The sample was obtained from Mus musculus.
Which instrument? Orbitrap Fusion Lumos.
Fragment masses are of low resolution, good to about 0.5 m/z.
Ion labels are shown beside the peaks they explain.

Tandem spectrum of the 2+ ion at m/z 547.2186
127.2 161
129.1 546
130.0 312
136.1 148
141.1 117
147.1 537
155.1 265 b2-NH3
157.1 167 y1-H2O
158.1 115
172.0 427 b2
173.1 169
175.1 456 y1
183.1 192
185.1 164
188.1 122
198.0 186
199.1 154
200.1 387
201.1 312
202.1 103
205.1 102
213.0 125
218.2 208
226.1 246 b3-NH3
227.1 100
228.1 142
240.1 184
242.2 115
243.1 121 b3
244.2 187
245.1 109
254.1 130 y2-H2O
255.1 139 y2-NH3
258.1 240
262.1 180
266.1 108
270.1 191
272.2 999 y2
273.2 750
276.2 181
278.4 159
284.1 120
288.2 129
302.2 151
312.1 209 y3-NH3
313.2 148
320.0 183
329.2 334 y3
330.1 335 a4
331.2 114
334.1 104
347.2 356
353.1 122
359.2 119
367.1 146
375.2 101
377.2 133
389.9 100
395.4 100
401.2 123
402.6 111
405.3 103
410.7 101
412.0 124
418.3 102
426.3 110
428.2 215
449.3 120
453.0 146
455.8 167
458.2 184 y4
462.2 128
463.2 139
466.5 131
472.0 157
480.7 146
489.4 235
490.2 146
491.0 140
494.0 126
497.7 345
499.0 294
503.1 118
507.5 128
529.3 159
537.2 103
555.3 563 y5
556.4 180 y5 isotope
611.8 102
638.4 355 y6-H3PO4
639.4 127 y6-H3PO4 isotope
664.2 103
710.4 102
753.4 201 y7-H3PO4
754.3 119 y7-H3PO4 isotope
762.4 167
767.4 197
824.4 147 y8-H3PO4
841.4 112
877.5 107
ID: GNADT[+79.9663]PEGPR
Confidence: 0.99
Elemental formula: C40H65N14O20P
Calculated monoisotopic mass: 1092.4237 Da
Error: -1.0 ppm
Share of listed intensity explained: 29%
From protein: Capping protein, Arp2/3 and myosin-I linker protein 3 (Carmil3, Q3UFQ8)
Position in protein: 127-136
Protein's organism: Mus musculus
Precursor neutral mass: 1092.423 Da
Residues the ladder does not order: G1-N2, D4-T5